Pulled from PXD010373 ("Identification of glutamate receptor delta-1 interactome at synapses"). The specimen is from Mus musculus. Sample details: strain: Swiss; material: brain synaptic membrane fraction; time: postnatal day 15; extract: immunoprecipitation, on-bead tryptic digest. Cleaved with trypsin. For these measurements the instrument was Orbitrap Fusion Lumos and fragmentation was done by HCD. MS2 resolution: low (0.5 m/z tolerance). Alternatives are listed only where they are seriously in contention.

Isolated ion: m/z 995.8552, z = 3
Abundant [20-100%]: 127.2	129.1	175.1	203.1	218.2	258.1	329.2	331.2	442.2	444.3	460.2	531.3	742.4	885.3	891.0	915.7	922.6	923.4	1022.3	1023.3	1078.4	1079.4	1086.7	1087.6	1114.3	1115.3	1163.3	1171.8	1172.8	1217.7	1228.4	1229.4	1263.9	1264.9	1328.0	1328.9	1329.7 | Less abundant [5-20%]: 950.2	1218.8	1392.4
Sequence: AMQEAIDAINNRVTQLMSQEANLLLAK, 0.99
Monoisotopic mass: 2984.5423 Da | Precursor mass error: +0.5 ppm | Matched intensity: 59% | Bond coverage: 11 of 26 | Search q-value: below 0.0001 | Protein: Kinesin-like protein KIF21B (Kif21b, Q9QXL1) | Species: Mus musculus | Observed mass: 2984.544 Da | Stretches of unproven order: A1-M2, Q3-E4, N10-L16, S18-L23, A26-K27
Matched peaks:
y21++	1171.8
y22++	1228.4
b3 or y3	331.2
y23++	1263.9
y20++	1114.3
y18++	1022.3
y10	1086.7
a2	175.1
b5	531.3
y1-H2O	129.1
b24++ or y24++	1328.0
b4-H2O	442.2
y10 iso1	1087.6
y4	444.3
b2	203.1
y2	218.2
b4	460.2
y11	1217.7
y19++	1078.4
y7 or b7-NH3	742.4
b16++	885.3
y11 iso1	1218.8
y25++	1392.4